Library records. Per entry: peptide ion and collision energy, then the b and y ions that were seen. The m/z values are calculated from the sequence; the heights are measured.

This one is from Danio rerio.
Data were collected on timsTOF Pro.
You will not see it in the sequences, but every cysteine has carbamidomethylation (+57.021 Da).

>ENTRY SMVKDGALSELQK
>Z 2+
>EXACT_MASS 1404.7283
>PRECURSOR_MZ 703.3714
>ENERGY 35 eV
(219.080,100) = b2
(275.171,59) = y2
(388.255,13) = y3
(517.298,14) = y4
(561.270,38) = b5
(604.330,10) = y5
(689.329,44) = b7
(717.414,44) = y6
(788.451,41) = y7
(802.413,40) = b8
(845.473,47) = y8
(960.500,28) = y9
(1018.487,16) = b10
(1088.595,26) = y10
(1187.663,10) = y11
(1259.630,28) = b12
//

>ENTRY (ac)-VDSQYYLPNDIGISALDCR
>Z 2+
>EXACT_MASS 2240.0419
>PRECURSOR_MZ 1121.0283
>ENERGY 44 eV
(257.113,31) = b2
(335.150,57) = y2
(344.145,50) = b3
(450.177,43) = y3
(472.204,100) = b4
(563.261,37) = y4
(634.298,38) = y5
(635.267,99) = b5
(721.330,48) = y6
(798.330,68) = b6
(834.414,16) = y7
(891.435,31) = y8
(911.415,14) = b7
(1004.519,7) = y9
(1119.546,7) = y10
(1122.510,7) = b9
(1233.589,25) = y11
(1330.642,19) = y12
(1350.621,34) = b11
(1443.726,10) = y13
//

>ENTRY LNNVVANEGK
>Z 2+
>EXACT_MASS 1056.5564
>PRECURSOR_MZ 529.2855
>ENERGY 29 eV
(228.134,83) = b2
(333.177,98) = y3
(342.177,57) = b3
(441.246,98) = b4
(447.220,20) = y4
(518.257,100) = y5
(611.351,37) = b6
(617.325,66) = y6
(716.394,48) = y7
(725.394,17) = b7
(830.437,34) = y8
(944.480,74) = y9
//

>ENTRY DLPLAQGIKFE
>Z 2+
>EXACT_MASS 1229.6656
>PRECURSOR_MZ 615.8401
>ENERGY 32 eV
(229.118,30) = b2
(295.129,45) = y2
(326.171,32) = b3
(423.224,88) = y3
(439.255,32) = b4
(510.292,11) = b5
(536.308,37) = y4
(593.329,75) = y5
(695.372,70) = b7
(721.388,45) = y6
(792.425,100) = y7
(808.456,21) = b8
(905.509,11) = y8
(1002.562,44) = y9
//

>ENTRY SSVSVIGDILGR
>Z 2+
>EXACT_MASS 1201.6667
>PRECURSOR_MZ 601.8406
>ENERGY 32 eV
(274.140,33) = b3
(361.172,14) = b4
(458.309,40) = y4
(460.240,31) = b5
(573.324,7) = b6
(573.336,15) = y5
(630.346,100) = b7
(630.357,20) = y6
(743.441,7) = y7
(745.373,6) = b8
(842.509,7) = y8
(929.541,21) = y9
(971.541,8) = b10
(1028.562,33) = b11
(1028.610,6) = y10
//

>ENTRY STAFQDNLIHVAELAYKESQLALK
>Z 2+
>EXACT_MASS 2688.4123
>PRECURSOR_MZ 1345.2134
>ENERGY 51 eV
(331.234,88) = y3
(407.193,65) = b4
(444.318,60) = y4
(572.377,22) = y5
(659.409,58) = y6
(764.321,100) = b7
(788.451,65) = y7
(877.405,52) = b8
(916.546,65) = y8
(990.489,25) = b9
(1079.609,67) = y9
(1226.616,52) = b11
(1263.731,62) = y11
//

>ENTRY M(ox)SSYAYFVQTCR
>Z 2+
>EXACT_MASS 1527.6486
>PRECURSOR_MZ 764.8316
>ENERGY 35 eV
(235.075,83) = b2
(322.107,21) = b3
(335.150,36) = y2
(436.197,99) = y3
(485.170,36) = b4
(556.207,26) = b5
(564.256,55) = y4
(663.324,88) = y5
(719.271,21) = b6
(810.393,100) = y6
(866.339,13) = b7
(965.407,29) = b8
(973.456,77) = y7
(1044.493,20) = y8
(1207.557,23) = y9
(1294.589,20) = y10
(1381.620,7) = y11
//

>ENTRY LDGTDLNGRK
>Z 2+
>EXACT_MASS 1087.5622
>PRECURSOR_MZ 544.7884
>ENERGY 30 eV
(229.118,29) = b2
(286.140,25) = b3
(360.235,37) = y3
(387.187,13) = b4
(474.278,100) = y4
(502.214,43) = b5
(587.362,29) = y5
(702.389,35) = y6
(803.437,35) = y7
(860.458,99) = y8
(942.464,48) = b9
(975.485,85) = y9
//

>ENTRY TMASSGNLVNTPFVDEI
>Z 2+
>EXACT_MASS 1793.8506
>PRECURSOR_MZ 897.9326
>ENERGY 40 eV
(233.095,36) = b2
(261.145,37) = y2
(304.133,100) = b3
(376.171,27) = y3
(391.165,31) = b4
(475.240,47) = y4
(535.218,32) = b6
(649.261,29) = b7
(719.361,49) = y6
(762.345,56) = b8
(820.409,12) = y7
(861.413,23) = b9
(934.452,26) = y8
(1076.504,13) = b11
(1404.701,12) = y13
(1534.721,12) = b15
//

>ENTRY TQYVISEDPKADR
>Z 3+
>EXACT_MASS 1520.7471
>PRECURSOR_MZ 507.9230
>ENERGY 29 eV
(230.114,15) = b2
(245.143,9) = y4^2
(290.146,3) = y2
(293.669,18) = y5^2
(351.182,13) = y6^2
(361.183,16) = y3
(393.177,20) = b3
(415.704,3) = y7^2
(459.220,41) = y8^2
(489.278,26) = y4
(492.245,7) = b4
(515.762,27) = y9^2
(565.296,13) = y10^2
(586.331,100) = y5
(646.828,10) = y11^2
(701.358,19) = y6
(710.857,1) = y12^2
(830.400,5) = y7
(917.432,32) = y8
(1030.516,11) = y9
(1129.585,2) = y10
//

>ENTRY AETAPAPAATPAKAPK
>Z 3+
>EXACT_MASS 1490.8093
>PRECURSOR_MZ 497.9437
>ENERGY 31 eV
(201.087,21) = b2
(244.166,66) = y2
(302.135,35) = b3
(306.197,48) = y6^2
(315.203,70) = y3
(356.721,34) = y7^2
(373.172,24) = b4
(392.240,35) = y8^2
(427.758,27) = y9^2
(443.298,19) = y4
(470.225,29) = b5
(476.285,100) = y10^2
(511.803,28) = y11^2
(514.335,37) = y5
(541.262,17) = b6
(560.330,42) = y12^2
(595.848,73) = y13^2
(611.388,51) = y6
(638.314,33) = b7
(646.372,24) = y14^2
(709.352,5) = b8
(712.435,38) = y7
(783.472,18) = y8
(854.509,33) = y9
(951.562,51) = y10
(1022.599,10) = y11
(1119.652,4) = y12
//

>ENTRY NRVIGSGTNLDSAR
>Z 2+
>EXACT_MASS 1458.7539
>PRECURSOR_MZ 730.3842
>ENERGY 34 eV
(246.156,34) = y2
(271.151,70) = b2
(333.188,100) = y3
(448.215,33) = y4
(483.304,66) = b4
(540.325,44) = b5
(561.299,32) = y5
(627.357,11) = b6
(675.342,11) = y6
(684.379,38) = b7
(776.390,20) = y7
(785.426,40) = b8
(833.411,34) = y8
(899.469,18) = b9
(920.443,41) = y9
(977.465,10) = y10
(1012.553,36) = b10
(1090.549,12) = y11
(1127.580,52) = b11
(1189.617,21) = y12
(1214.612,21) = b12
//

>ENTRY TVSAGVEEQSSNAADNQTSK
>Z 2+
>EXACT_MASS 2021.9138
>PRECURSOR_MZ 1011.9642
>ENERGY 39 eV
(234.145,44) = y2
(288.155,81) = b3
(335.193,58) = y3
(359.193,88) = b4
(416.214,75) = b5
(463.251,20) = y4
(515.282,58) = b6
(577.294,100) = y5
(644.325,30) = b7
(692.321,44) = y6
(763.358,50) = y7
(773.368,50) = b8
(901.426,75) = b9
(948.438,81) = y9
(988.458,31) = b10
(1035.470,31) = y10
(1122.502,38) = y11
(1189.533,14) = b12
(1250.561,34) = y12
(1331.607,17) = b14
(1379.603,62) = y13
//